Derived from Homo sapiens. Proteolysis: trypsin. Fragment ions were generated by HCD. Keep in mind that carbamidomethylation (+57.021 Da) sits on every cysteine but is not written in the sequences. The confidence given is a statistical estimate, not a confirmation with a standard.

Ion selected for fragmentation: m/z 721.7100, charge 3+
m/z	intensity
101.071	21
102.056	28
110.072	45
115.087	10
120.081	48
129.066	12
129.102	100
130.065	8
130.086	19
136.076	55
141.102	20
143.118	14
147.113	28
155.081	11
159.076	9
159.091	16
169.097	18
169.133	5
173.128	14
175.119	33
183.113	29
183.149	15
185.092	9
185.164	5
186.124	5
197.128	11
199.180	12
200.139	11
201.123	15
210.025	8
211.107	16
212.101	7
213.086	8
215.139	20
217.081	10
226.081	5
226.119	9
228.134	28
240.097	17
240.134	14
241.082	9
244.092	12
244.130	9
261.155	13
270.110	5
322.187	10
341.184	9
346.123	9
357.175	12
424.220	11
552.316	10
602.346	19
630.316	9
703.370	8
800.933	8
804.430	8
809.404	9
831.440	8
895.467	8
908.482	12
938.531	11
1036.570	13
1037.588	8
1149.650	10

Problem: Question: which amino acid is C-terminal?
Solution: Lysine, written K.

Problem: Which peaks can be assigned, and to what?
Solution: y1 147.11; y2 261.16; y3 424.22; y4 552.32; y6 809.40; y7 908.48; y8 1036.57; y9 1149.65; y13++ 804.43; b2 228.13; b3 357.18; y1-H2O 129.10; y1-NH3 130.09; y2-NH3 244.13; y14-NH3++ 831.44; y15-NH3++ 895.47; b2-NH3 211.11; a2 200.14; int. SEE 346.12; Imm-Q 101.07; Imm-E 102.06; Imm-Y 136.08

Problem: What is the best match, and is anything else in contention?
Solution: LNEQASEEILKVEQKYNK
Confidence: fairly high, 90%

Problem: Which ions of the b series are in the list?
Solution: b2 and b3.